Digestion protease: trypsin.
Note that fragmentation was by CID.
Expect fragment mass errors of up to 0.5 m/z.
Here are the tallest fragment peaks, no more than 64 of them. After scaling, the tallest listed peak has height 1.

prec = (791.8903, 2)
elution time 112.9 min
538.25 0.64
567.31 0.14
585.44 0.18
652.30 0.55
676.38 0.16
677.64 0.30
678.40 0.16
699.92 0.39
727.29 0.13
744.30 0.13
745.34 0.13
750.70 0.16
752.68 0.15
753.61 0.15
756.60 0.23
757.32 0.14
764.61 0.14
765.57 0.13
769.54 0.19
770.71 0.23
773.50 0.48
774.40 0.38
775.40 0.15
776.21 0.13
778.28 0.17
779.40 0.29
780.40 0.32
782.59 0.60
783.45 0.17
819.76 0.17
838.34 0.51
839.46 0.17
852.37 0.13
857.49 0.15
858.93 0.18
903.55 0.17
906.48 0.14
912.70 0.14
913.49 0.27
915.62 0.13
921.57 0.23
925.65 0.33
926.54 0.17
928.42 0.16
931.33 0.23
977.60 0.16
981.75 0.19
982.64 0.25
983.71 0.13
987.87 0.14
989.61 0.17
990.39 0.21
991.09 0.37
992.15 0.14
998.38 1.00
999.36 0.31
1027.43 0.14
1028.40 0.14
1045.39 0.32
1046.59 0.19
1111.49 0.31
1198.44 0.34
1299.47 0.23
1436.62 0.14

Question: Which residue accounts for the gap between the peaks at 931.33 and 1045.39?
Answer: Observed 114.06, residue mass 114.04, matched to asparagine (N).

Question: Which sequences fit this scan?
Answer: LAVTSLC(+57.02)WNPMYK [firm]

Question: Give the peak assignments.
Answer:
538.25: y(4)
652.30: y(5)
838.34: y(6)
998.38: y(7)
1111.49: y(8)
1198.44: y(9)
1299.47: y(10)
699.92: y(11)²⁺
585.44: b(6)
931.33: b(8)
1045.39: b(9)
1436.62: b(12)
567.31: b(6)-H2O
727.29: b(7)-H2O
913.49: b(8)-H2O
1027.43: b(9)-H2O
782.59: parent-H2O²⁺
839.46: y(6) M+1
999.36: y(7) M+1
1046.59: b(9) M+1

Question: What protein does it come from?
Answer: Dynein intermediate chain 2, ciliary (CGI_10009931, K1QC81), residues 359 to 371; it is shared, with other genes numbering 5.

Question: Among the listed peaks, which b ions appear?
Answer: b6, b8, b9 and b12.

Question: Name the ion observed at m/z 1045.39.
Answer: The peak at m/z 1045.39 belongs to b(9), i.e. the first 9 residues (LAVTSLCWN), charge 1+.

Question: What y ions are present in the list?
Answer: y4, y5, y6, y7, y8, y9, y10 and y11.